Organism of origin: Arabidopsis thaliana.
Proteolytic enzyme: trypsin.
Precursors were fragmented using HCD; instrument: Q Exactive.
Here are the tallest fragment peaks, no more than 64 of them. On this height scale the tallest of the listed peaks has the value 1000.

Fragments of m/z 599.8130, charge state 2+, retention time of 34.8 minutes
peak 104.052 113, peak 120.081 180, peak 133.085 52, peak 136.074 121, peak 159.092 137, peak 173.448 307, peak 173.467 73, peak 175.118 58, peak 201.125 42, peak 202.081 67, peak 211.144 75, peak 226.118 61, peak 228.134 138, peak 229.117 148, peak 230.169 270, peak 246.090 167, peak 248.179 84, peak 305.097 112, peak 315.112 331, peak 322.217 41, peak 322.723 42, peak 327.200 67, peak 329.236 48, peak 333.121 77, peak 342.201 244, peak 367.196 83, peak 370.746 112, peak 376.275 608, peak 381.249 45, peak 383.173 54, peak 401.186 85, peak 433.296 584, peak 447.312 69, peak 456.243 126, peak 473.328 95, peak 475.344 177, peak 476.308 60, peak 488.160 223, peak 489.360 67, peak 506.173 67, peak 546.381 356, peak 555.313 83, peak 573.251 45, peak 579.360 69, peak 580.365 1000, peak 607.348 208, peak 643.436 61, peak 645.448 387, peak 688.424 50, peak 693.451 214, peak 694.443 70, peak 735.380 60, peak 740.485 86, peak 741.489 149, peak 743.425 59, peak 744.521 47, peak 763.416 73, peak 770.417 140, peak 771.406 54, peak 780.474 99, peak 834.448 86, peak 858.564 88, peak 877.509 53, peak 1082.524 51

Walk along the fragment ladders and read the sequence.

Neutral precursor mass: 1197.611 Da, from m/z 599.8130 at charge 2+.

y ladder as read from the C-terminus, with water plus a proton (19.018) as the base:
y1 376.275: +357.257 = K(+229.16)
y2 433.296: +57.021 = G
y3 580.365: +147.069 = F
y4 693.451: +113.086 = L/I
y5 780.474: +87.023 = S
MH+ - last y ion: 418.14 = a gap that this step does not resolve

b series, read from the N-terminus, starting from a proton (1.007):
b? 305.097: +304.090 = a gap that this step does not resolve
b? 506.173: +201.076 = a mass that would fit N + S

Given the precursor mass, the b ion at 305.097 and the y ion at 780.474 break bonds that are 114.05 apart: N

Combined: <gap 304.090>NSLFGK[+229.1629]. These steps give only the mass of each gap. Each L may be isoleucine.

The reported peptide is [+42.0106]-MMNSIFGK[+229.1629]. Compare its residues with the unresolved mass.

304.090 = [+42.0106]-MM (calculated 304.092)
Its calculated mass is 1197.609 Da, and the precursor gives 1197.611.

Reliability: 99%
Identified fragments:
104.052	M immonium
120.081	F immonium
230.169	tag ion
305.097	b2
315.112	int MNS-H2O
333.121	int MNS
376.275	y1
433.296	y2
488.160	b4-H2O
506.173	b4
580.365	y3
693.451	y4
780.474	y5